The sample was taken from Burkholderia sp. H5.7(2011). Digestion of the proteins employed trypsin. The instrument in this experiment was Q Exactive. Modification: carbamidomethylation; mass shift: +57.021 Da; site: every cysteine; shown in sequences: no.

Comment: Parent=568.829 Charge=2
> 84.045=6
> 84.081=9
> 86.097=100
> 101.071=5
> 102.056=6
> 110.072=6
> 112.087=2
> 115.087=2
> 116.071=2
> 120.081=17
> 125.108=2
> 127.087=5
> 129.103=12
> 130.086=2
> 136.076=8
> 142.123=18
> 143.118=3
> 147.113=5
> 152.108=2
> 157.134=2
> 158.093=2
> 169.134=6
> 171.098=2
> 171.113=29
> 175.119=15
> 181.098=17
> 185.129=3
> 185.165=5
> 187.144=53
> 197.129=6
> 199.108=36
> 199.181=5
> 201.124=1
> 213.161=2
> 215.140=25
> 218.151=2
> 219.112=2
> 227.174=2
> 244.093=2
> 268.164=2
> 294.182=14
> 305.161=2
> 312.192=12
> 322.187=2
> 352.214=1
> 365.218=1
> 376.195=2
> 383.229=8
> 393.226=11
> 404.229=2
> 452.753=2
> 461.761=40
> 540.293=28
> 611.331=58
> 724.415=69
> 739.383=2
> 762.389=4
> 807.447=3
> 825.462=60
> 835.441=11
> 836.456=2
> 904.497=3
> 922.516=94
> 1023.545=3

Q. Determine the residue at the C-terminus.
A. Arginine, R.

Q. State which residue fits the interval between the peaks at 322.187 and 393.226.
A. Gap of 71.039 observed, consistent with residue mass 71.037 for alanine (A).

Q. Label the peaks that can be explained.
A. {"y1 +R": 175.12, "y2 +F": 322.19, "y3 +A": 393.23, "y4 +F": 540.29, "y5 +A": 611.33, "y6 +L": 724.42, "y7 +T": 825.46, "y8 +P": 922.52, "y8²⁺": 461.76, "b2 +IT": 215.14, "b3 +P": 312.19, "y1-NH3": 158.09, "y2-NH3": 305.16, "y3-NH3": 376.20, "y7-H2O": 807.45, "y7-H2O²⁺": 404.23, "y8-H2O": 904.50, "y8-H2O²⁺": 452.75, "b2-H2O": 197.13, "b3-H2O": 294.18, "a2": 187.14, "int(LA-CO)": 157.13, "int(TP-CO)": 171.11, "int(TP-H2O)": 181.10, "int(LA)": 185.13, "int(TP)": 199.11, "int(AF)": 219.11, "int(PTLA)": 383.23, "L/I immonium": 86.10, "R-NH3 immonium": 112.09, "F immonium": 120.08}

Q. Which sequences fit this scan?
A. ITPTLAFAFR
Reliability: very high
Other contenders: none found

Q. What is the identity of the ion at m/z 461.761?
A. At m/z 461.761: y8²⁺, corresponding to the last 8 residues (PTLAFAFR), charge 2+.

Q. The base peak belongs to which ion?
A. The identity of the m/z 86.097 peak is L/I immonium: the immonium ion of leucine or isoleucine.